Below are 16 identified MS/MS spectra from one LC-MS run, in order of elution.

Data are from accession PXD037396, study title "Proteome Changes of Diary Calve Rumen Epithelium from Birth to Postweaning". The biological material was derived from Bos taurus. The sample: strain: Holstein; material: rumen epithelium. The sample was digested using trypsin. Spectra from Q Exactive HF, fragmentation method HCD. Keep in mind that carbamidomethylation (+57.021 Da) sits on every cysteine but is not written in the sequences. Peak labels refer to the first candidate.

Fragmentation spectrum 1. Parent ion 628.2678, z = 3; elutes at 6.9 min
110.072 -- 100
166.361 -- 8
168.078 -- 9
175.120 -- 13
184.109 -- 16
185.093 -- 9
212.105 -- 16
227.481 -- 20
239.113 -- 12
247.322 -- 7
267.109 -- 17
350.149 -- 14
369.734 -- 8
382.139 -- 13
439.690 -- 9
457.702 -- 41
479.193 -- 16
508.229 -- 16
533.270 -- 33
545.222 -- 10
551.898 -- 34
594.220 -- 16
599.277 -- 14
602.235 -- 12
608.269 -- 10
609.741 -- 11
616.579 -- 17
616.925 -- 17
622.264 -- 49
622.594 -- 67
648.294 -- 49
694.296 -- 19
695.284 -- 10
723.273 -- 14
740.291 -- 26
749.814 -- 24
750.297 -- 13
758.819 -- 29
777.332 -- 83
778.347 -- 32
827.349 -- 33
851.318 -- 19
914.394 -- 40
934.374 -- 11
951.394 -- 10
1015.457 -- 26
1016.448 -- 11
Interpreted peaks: y1 at 175.120, y4 at 533.270, y5 at 648.294, y6 at 777.332, y7 at 914.394, y7 2+ at 457.702, y8 at 1015.457, y8 2+ at 508.229, y11 2+ at 694.296, y12 2+ at 758.819, y13 2+ at 827.349, y13 3+ at 551.898, b6 at 740.291, y12-H2O 2+ at 749.814, y12-NH3 2+ at 750.297, b2-H2O at 212.105, b3-NH3 at 350.149, b4-NH3 at 479.193, b5-NH3 at 594.220, b6-NH3 at 723.273, b7-NH3 at 851.318, b8-H2O at 951.394, b9-NH3 2+ at 545.222, b10-NH3 2+ at 609.741, parent-H2O 3+ at 622.264, parent-NH3 3+ at 622.594, internal TH at 239.113, internal HE at 267.109, internal HED at 382.139, imm. H at 110.072
ID: QTHEDEQTHEDEQTR (prob. 99%)

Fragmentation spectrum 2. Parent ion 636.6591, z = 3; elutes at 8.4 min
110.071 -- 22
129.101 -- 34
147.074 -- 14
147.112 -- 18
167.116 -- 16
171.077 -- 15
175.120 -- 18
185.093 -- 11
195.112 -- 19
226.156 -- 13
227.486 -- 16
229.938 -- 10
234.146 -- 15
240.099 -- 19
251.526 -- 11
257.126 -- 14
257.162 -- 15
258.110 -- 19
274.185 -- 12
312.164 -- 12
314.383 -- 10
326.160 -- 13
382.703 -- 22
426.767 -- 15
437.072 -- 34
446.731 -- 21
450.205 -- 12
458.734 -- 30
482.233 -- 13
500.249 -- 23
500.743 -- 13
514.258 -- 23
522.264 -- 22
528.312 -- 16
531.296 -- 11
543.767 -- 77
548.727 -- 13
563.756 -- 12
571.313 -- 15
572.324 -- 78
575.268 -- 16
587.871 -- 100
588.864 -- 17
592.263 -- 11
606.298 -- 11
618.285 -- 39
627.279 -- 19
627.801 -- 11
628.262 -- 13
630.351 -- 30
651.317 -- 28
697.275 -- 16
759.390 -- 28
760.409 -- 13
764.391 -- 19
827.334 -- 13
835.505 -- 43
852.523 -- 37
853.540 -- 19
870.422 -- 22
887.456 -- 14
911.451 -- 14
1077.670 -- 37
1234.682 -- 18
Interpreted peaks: y1 at 147.112, y5 at 630.351, y6 at 759.390, y7 at 887.456, b2 at 257.162, b4 at 522.264, b5 at 651.317, b5 2+ at 326.160, b6 at 764.391, b6 2+ at 382.703, b7 2+ at 446.731, y1-H2O at 129.101, y4-NH3 at 514.258, y7-NH3 at 870.422, imm. H at 110.071
ID: KQHQELQEQEVQQQK (prob. 99%)

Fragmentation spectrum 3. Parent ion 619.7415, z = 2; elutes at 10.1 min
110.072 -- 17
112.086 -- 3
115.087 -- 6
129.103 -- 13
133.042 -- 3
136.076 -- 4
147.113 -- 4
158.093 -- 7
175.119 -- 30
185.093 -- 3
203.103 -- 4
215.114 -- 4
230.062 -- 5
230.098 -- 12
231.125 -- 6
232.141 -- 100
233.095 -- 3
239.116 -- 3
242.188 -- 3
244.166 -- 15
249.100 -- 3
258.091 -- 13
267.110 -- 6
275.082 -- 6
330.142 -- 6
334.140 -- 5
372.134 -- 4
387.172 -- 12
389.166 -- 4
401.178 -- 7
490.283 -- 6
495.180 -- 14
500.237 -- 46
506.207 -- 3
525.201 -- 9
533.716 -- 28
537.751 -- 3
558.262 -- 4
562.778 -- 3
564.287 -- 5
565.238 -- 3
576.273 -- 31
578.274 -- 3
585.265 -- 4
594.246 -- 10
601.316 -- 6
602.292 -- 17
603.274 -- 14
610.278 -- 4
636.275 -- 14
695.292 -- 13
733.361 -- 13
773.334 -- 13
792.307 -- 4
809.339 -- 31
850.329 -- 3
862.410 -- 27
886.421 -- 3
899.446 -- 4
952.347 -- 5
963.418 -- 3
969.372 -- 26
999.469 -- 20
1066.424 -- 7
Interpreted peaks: y1 at 175.119, y3 at 495.180, y4 at 594.246, y5 at 695.292, y6 at 809.339, y7 at 969.372, y8 at 1066.424, y8 2+ at 533.716, y1-NH3 at 158.093, y6-NH3 at 792.307, y7-NH3 at 952.347, y8-NH3 2+ at 525.201, internal PCN at 372.134, imm. R-NH3 at 112.086, imm. C(cam) at 133.042
ID: GDPCNTVCCR (prob. 99%)
Likely co-fragmented peptide: YSTLHAECTR, 2+, precursor 619.28. Ions: y4 at 565.238, b5 at 602.292, y5 at 636.275, y6 at 773.334, y7 at 886.421

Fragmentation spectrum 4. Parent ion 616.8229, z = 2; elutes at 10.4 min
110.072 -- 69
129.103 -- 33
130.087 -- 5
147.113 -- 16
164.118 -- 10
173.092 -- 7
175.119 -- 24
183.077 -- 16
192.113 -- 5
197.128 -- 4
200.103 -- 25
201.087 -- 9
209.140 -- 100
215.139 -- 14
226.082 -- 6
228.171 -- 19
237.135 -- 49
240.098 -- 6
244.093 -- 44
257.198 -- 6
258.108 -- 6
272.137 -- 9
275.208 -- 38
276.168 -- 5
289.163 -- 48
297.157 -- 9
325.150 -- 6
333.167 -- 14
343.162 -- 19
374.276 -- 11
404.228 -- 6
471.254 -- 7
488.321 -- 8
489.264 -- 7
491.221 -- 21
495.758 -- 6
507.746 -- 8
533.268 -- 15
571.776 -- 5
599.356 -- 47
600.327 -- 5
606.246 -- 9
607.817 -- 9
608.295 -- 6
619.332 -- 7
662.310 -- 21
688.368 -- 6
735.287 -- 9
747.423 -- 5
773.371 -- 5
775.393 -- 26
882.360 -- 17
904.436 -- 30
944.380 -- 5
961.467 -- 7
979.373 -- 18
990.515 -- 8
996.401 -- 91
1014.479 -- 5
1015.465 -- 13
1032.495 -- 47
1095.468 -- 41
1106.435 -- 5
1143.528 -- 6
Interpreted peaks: y1 at 175.119, y2 at 276.168, y3 at 404.228, y4 at 533.268, y5 at 662.310, y6 at 775.393, y7 at 904.436, b2 at 200.103, b2-NH3 at 183.077
ID: AQKELEEQTR via the M+1 peak (prob. 90%)

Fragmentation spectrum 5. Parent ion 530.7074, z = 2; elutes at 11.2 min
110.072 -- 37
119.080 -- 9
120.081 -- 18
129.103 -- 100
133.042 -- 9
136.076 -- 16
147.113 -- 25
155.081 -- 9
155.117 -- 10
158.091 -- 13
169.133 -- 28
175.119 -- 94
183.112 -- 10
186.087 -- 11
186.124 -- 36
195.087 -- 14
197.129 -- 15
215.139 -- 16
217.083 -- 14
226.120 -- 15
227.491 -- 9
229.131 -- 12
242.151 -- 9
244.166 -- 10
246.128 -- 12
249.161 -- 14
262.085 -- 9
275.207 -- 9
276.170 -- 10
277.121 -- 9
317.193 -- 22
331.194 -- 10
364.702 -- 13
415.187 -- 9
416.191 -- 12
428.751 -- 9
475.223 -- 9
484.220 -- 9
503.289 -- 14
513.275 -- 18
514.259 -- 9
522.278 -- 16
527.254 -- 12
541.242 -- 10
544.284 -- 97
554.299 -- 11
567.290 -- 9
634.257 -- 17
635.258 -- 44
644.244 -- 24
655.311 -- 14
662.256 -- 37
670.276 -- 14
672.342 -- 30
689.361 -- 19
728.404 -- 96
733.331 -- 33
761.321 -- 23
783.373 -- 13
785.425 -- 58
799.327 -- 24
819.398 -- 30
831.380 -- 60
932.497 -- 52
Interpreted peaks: y1 at 147.113, y4 at 541.242, y6 at 799.327, b2 at 262.085, y1-H2O at 129.103, y2-H2O at 276.170, imm. F at 120.081, imm. C(cam) at 133.042
ID: TCEECSFK (prob. 90%)

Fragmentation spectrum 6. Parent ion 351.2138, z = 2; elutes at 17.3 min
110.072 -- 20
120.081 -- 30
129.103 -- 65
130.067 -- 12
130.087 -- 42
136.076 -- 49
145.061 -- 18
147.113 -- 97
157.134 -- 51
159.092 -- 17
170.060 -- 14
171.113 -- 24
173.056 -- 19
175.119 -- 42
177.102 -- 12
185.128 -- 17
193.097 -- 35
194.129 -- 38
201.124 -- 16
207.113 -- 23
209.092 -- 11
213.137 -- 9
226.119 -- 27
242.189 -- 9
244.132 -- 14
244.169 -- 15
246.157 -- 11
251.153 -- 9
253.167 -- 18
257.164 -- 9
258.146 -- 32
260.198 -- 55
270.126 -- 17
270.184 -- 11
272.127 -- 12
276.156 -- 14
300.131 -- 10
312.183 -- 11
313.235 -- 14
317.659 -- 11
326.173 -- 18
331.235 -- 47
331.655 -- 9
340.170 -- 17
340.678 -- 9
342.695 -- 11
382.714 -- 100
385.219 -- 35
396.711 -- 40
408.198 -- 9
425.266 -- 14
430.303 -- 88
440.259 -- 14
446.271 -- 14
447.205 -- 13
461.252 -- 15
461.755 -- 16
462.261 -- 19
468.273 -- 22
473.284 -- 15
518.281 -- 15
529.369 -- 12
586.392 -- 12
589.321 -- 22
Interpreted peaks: y1 at 147.113, y2 at 260.198, y3 at 331.235, y4 at 430.303, y5 at 529.369, y6 at 586.392, b2 at 173.056, b3 at 272.127, y1-H2O at 129.103, y1-NH3 at 130.087, y2-H2O at 242.189, a2 at 145.061, a3 at 244.132, parent-NH3 2+ at 342.695, internal VVA at 270.184
ID: DGVVALK (prob. 99%)

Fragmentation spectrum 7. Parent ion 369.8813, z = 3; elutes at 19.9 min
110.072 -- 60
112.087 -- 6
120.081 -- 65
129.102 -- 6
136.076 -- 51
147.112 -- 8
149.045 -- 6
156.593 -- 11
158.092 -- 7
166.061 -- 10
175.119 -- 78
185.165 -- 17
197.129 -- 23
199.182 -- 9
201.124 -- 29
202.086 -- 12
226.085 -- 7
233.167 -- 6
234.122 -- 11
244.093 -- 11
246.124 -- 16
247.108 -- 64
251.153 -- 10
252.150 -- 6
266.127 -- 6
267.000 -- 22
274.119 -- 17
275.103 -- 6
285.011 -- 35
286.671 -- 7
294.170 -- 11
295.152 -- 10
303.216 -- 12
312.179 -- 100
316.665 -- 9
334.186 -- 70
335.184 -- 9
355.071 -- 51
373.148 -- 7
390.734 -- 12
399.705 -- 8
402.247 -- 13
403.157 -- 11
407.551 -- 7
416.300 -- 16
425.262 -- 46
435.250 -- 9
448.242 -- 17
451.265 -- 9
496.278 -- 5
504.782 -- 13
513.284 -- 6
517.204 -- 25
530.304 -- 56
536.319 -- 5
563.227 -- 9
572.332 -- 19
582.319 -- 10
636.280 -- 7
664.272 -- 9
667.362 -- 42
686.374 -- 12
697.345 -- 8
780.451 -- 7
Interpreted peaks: y1 at 175.119, y3 at 402.247, y4 at 530.304, y5 at 667.362, y5 2+ at 334.186, y6 at 780.451, y6 2+ at 390.734, y7 2+ at 448.242, y8 2+ at 504.782, y1-NH3 at 158.092, y4-NH3 at 513.284, y8-NH3 2+ at 496.278, a2 at 185.165, imm. H at 110.072, imm. R-NH3 at 112.087
ID: VLDIHQNLR (prob. 99%)

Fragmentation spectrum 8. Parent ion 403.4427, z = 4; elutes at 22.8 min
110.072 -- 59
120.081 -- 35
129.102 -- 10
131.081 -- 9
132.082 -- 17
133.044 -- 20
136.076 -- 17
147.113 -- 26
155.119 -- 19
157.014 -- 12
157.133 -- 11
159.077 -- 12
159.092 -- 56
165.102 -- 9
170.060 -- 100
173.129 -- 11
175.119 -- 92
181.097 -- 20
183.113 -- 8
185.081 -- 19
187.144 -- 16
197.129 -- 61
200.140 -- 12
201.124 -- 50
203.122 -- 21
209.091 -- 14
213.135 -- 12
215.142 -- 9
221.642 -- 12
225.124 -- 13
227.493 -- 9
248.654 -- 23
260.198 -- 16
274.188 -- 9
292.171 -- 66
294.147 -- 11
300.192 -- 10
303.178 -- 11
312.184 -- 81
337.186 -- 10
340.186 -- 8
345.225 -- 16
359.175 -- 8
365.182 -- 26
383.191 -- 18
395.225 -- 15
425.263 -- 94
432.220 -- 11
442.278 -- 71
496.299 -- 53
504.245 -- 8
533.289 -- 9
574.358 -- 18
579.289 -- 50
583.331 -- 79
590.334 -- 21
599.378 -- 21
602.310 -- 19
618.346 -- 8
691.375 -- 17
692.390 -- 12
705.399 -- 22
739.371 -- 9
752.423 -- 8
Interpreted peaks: y1 at 175.119, y3 at 345.225, y4 at 442.278, y4 2+ at 221.642, y5 at 602.310, y6 at 739.371, imm. H at 110.072, imm. F at 120.081, imm. C(cam) at 133.044, imm. W at 159.092
ID: WFCHIQHCPGIR (prob. 90%)

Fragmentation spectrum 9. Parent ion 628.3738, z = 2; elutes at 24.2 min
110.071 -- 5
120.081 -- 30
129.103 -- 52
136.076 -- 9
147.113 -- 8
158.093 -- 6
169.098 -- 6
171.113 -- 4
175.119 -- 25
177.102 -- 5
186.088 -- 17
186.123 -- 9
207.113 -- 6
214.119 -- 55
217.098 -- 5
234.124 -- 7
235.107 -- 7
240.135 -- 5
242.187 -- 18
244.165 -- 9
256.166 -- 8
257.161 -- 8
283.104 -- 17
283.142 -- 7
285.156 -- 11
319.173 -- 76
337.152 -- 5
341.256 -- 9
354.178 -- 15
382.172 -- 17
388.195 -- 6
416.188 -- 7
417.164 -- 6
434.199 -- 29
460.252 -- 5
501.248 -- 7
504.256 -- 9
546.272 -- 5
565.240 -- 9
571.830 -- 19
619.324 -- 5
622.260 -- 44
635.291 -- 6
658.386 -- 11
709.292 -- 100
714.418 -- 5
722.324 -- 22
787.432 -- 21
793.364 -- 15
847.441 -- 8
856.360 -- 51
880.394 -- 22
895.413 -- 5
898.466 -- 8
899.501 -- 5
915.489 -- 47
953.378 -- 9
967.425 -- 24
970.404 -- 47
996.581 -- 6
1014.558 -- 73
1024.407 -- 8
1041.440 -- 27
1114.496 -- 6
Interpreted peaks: y1 at 175.119, y5 at 658.386, y6 at 787.432, y7 at 915.489, y8 at 1014.558, y9 2+ at 571.830, b2 at 242.187, b3 at 341.256, y1-NH3 at 158.093, y7-NH3 at 898.466
ID: LKVQEQELLR (prob. 99%)
Likely co-fragmented peptide: AAFSSASMSGGAGR, 2+, precursor 628.79. Ions: y6 at 504.256, y7 at 635.291, y8 at 722.324, y9 at 793.364, y10 at 880.394, y11 at 967.425, y12 at 1114.496

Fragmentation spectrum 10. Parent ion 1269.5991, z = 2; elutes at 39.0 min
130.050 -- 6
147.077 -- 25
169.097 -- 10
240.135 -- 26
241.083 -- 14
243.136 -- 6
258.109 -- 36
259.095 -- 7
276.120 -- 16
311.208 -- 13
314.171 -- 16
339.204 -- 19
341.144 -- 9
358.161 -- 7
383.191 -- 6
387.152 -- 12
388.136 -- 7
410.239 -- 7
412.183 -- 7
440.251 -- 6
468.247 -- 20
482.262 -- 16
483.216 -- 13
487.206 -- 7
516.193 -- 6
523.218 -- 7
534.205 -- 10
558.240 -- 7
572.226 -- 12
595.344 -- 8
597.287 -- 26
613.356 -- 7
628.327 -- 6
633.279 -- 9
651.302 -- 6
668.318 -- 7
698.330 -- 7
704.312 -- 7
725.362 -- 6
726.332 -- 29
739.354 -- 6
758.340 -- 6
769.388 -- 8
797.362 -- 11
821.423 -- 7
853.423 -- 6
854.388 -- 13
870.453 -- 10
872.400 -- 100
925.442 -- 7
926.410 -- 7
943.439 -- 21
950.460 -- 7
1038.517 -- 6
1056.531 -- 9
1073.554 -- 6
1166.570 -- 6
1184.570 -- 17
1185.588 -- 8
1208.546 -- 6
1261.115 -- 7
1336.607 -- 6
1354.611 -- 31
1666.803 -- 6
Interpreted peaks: y1 at 147.077, y2 at 276.120, y4 at 534.205, y5 at 633.279, y6 at 704.312, y8 at 872.400, y9 at 943.439, y13 at 1354.611, b2 at 243.136, b3 at 314.171, b6 at 613.356, b8 at 870.453, b10 at 1056.531, b11 at 1184.570, b16 at 1666.803, y1-NH3 at 130.050, y2-H2O at 258.109, y2-NH3 at 259.095, y3-H2O at 387.152, y3-NH3 at 388.136, y4-H2O at 516.193, y8-H2O at 854.388, y9-NH3 at 926.410, y13-H2O at 1336.607, b6-H2O at 595.344, b8-NH3 at 853.423, b10-H2O at 1038.517, b11-H2O at 1166.570, internal AP at 169.097, internal AAP at 240.135, internal PAAV at 339.204, internal PQD at 341.144, internal VEE at 358.161, internal GEQP at 412.183, internal PAAVE at 468.247, internal VEEE at 487.206, internal PAAVEE at 597.287
ID: LEALSVQEGEQPQDAAPAAVEEEQ (prob. 99%)

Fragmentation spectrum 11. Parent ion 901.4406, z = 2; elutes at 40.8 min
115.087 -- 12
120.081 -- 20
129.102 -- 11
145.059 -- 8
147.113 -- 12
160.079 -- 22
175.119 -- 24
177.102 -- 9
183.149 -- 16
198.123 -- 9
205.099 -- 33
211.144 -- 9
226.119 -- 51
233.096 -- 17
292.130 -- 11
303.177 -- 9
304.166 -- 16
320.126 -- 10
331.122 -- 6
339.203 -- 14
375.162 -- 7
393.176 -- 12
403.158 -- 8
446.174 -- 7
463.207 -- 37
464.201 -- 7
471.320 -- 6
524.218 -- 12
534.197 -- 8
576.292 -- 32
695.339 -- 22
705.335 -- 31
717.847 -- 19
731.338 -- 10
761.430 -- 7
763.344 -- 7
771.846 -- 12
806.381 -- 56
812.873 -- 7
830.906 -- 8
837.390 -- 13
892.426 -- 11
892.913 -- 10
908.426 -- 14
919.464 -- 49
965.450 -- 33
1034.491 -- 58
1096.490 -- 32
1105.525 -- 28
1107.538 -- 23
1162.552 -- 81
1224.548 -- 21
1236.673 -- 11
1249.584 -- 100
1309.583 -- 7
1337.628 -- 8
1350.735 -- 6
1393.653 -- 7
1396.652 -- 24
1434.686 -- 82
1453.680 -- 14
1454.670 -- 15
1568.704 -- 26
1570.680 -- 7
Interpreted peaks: y1 at 175.119, y7 at 908.426, y8 at 965.450, y9 at 1096.490, y10 at 1224.548, y11 at 1337.628, y12 at 1434.686, y12 2+ at 717.847, a2 at 115.087, parent-H2O 2+ at 892.426, internal QPL at 339.203
ID: AAPQPLQMGPCAYEIR (prob. 90%)
Likely co-fragmented peptide: MTNGFSGADLTEICQR, 2+, precursor 900.40. Ions: b2 at 233.096, y2 at 303.177, y3 at 463.207, y4 at 576.292, y5 at 705.335, y6 at 806.381, y7 at 919.464, y8 at 1034.491, y9 at 1105.525, y10 at 1162.552, y11 at 1249.584, y12 at 1396.652, y13 at 1453.680

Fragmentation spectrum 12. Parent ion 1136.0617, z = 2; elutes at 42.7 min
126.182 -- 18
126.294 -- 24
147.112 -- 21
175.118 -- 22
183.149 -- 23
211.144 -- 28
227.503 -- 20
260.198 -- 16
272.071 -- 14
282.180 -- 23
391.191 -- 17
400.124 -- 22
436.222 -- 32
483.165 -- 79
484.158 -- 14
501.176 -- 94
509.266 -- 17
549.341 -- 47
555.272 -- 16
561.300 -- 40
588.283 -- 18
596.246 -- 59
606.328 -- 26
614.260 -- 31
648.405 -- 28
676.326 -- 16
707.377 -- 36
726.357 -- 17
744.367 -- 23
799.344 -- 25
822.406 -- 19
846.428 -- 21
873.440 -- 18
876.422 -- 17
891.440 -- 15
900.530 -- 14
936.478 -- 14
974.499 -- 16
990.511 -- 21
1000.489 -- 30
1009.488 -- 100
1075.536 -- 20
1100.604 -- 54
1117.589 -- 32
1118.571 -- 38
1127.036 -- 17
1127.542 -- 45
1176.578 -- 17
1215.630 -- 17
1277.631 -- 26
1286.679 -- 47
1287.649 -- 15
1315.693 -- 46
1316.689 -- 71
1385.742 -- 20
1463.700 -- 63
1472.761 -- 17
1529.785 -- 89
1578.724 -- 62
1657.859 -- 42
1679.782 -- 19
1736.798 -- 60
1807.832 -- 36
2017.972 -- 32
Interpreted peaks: y1 at 147.112, y2 at 260.198, y8 at 900.530, y10 at 1100.604, y11 at 1215.630, y12 at 1286.679, y13 at 1385.742, y14 at 1472.761, y15 at 1529.785, y16 at 1657.859, y18 2+ at 936.478, b2 at 272.071, b3 at 400.124, b4 at 501.176, b5 at 614.260, b7 at 799.344, b4-H2O at 483.165, b4-NH3 at 484.158, b5-H2O at 596.246, parent-H2O 2+ at 1127.036, parent-NH3 2+ at 1127.542
ID: [Gln->pyro-Glu]-QCQTLQGSVADAEQRGEVALK (prob. 99%)

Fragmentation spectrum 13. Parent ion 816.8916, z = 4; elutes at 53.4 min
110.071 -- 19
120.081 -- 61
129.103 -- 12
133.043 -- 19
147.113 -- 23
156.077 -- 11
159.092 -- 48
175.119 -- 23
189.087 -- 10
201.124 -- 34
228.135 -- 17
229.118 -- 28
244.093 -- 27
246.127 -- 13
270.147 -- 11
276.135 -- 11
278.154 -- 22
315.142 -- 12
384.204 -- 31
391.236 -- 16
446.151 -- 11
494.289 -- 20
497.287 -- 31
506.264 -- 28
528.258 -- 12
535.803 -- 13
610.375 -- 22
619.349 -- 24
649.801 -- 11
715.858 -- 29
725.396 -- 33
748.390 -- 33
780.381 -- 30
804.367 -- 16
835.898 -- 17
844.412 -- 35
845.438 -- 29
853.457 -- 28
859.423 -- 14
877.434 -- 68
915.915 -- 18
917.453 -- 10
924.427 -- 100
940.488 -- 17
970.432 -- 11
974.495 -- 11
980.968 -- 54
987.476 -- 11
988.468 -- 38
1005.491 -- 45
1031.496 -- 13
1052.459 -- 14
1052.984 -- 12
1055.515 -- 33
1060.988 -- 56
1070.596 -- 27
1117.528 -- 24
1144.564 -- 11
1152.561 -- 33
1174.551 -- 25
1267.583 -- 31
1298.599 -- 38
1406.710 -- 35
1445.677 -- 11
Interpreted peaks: y1 at 175.119, y3 at 494.289, y11 2+ at 715.858, y12 2+ at 780.381, y13 2+ at 844.412, y14 2+ at 924.427, y15 2+ at 980.968, y16 2+ at 1060.988, y17 2+ at 1117.528, y18 2+ at 1174.551, b2 at 229.118, b6 at 804.367, b7 at 917.453, b8 at 1031.496, y13-NH3 2+ at 835.898, y14-NH3 2+ at 915.915, y16-NH3 2+ at 1052.459, a2 at 201.124, internal LN at 228.135, imm. H at 110.071, imm. F at 120.081, imm. C(cam) at 133.043, imm. W at 159.092
ID: VEWQNFLNLCICQESQLQHVEDYRR (prob. 99%)
Likely co-fragmented peptide: FVHLLDQSDQDFQEELDLMK, 3+, precursor 817.39. Ions: y1 at 147.113, y2 at 278.154, b3 at 384.204, y3 at 391.236, b4 at 497.287, y4 at 506.264, b5 at 610.375, y5 at 619.349, b6 at 725.396, y6 at 748.390, b7 at 853.457, y7 at 877.434, b8 at 940.488, y8 at 1005.491, b9 at 1055.515, y9 at 1152.561, y10 at 1267.583, b11 at 1298.599, b12 at 1445.677

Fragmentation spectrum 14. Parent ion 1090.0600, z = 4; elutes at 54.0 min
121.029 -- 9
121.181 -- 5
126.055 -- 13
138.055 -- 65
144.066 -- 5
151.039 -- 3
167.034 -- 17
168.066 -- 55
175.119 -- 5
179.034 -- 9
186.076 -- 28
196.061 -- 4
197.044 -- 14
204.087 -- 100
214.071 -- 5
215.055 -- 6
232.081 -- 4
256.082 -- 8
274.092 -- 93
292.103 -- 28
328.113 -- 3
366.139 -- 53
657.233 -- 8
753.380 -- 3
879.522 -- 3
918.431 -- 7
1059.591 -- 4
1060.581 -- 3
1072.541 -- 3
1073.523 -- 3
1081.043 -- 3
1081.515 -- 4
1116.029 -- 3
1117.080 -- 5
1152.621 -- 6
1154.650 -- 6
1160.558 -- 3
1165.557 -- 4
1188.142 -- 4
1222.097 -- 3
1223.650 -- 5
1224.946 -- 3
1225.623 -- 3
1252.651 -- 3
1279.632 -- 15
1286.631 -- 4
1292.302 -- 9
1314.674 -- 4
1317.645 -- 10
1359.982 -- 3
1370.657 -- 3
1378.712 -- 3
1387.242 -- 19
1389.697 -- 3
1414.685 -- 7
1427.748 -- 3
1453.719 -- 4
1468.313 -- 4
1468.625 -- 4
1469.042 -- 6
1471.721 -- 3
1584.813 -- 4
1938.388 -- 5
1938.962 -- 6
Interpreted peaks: y1 at 175.119, y7 at 879.522, y18 2+ at 1059.591, y20 2+ at 1152.621, y21 2+ at 1188.142, y22 2+ at 1223.650, b13 at 1370.657, b14 at 1471.721, b15 at 1584.813, b35 3+ at 1224.946, y25-NH3 2+ at 1378.712, b10-H2O at 1081.515, b14-H2O at 1453.719
ID: AMAVLTDHPYASLTLPDDAAADCLFLRPGQPGLPPFLLHR (prob. 90%)

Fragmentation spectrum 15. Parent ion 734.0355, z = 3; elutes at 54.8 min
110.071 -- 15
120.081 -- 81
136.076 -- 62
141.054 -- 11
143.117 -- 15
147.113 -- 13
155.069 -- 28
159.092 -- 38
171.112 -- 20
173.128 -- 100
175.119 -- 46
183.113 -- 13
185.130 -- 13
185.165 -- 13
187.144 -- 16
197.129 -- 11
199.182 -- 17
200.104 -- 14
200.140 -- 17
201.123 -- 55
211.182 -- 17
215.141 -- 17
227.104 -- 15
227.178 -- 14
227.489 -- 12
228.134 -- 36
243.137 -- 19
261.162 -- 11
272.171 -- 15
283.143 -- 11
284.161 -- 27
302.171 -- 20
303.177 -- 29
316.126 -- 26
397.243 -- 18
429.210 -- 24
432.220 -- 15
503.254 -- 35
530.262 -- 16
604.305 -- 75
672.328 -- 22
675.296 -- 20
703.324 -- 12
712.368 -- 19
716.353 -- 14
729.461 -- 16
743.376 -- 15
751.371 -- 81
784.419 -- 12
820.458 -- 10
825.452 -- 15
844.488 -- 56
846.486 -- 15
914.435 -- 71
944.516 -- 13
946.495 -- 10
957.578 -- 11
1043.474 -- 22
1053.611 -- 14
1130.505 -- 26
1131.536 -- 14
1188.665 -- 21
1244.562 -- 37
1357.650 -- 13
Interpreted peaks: y1 at 175.119, y2 at 303.177, y3 at 432.220, y4 at 503.254, y5 at 604.305, y6 at 751.371, y7 at 914.435, y8 at 1043.474, y9 at 1130.505, y10 at 1244.562, y11 at 1357.650, b2 at 201.123, b3 at 302.171, b2-H2O at 183.113, b3-H2O at 284.161, b4-H2O at 397.243, b6-H2O at 712.368, b7-H2O at 825.452, a2 at 173.128, internal IN-CO at 200.140, internal IN at 228.134, internal WE at 316.126, internal IWE at 429.210, internal TIWE at 530.262, imm. F at 120.081, imm. Y at 136.076, imm. W at 159.092
ID: TVTIWELINSEYFTAEQR (prob. 99%)

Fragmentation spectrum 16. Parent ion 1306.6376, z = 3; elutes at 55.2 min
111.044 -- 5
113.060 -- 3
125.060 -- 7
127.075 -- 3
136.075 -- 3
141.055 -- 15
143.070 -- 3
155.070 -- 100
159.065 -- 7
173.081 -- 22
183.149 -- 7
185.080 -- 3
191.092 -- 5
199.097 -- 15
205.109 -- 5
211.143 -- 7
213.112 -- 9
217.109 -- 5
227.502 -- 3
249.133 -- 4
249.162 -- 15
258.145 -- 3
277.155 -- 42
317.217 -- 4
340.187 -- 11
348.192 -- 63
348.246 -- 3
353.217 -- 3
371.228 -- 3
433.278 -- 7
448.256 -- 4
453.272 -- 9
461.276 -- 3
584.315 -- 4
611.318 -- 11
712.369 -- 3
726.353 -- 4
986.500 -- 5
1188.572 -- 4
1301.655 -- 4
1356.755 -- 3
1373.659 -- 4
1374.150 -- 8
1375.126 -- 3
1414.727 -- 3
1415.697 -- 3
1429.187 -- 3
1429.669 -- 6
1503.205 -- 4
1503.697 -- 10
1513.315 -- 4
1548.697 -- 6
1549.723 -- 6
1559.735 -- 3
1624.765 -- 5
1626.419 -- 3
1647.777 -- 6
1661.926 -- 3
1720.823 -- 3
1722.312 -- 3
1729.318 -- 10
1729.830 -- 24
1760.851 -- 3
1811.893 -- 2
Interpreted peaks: y3 at 317.217, y4 at 448.256, y5 at 611.318, y6 at 726.353, y8 at 986.500, y10 at 1188.572, y11 at 1301.655, y13 at 1548.697, y14 at 1647.777, y15 at 1760.851, y24 2+ at 1373.659, y26 2+ at 1503.205, y27 2+ at 1559.735, y30 2+ at 1729.318, b2 at 277.155, b3 at 348.192, b4 at 461.276, y30-NH3 2+ at 1720.823, a2 at 249.162, a4 at 433.278, internal PIE at 340.187, internal IPIE at 453.272, internal PIEIM at 584.315, internal PIEIMQ at 712.369, imm. Y at 136.075, y24 2+ 13C at 1374.150, y26 2+ 13C at 1503.697, y30 2+ 13C at 1729.830
ID: IYAIPIEIMQGTGEELFDHIVSCISDFLDYMGIK (prob. 90%)